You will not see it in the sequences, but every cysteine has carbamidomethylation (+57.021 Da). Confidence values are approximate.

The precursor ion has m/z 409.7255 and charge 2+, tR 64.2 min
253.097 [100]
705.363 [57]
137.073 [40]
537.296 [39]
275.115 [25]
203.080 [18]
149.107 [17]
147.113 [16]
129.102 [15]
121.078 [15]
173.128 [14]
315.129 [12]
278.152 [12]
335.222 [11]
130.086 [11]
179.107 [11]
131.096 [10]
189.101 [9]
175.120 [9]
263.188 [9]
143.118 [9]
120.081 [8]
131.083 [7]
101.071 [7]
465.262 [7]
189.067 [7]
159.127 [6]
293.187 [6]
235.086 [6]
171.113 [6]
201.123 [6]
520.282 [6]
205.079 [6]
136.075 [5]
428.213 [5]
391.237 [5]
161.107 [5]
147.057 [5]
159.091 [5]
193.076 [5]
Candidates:
#1 IGQELMK - very strong
Modified residues: none
Calculated mass: 817.4368 Da
Bond coverage: 6 of 6
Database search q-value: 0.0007
Source protein: Formate dehydrogenase, mitochondrial (LOC112293912, A0A7I4B448)
Position in protein: 226-232
Taxon: Physcomitrium patens
Observed mass: 817.436 Da
Fragment matches:
101.071  imm(Q)
129.102  y1-H2O
130.086  y1-NH3
143.118  a2
147.113  y1
171.113  b2
278.152  y2
315.129  internal GQE
391.237  y3
428.213  b4
520.282  y4
705.363  y6

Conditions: This one is from Physcomitrium patens. Sample conditions: material: protonema; treatment: low light; mixed genotypes: wild type background (plastid roGFP2 sensor line) and gr1 knockout. Digested with trypsin. Spectra were recorded on Q Exactive using HCD fragmentation.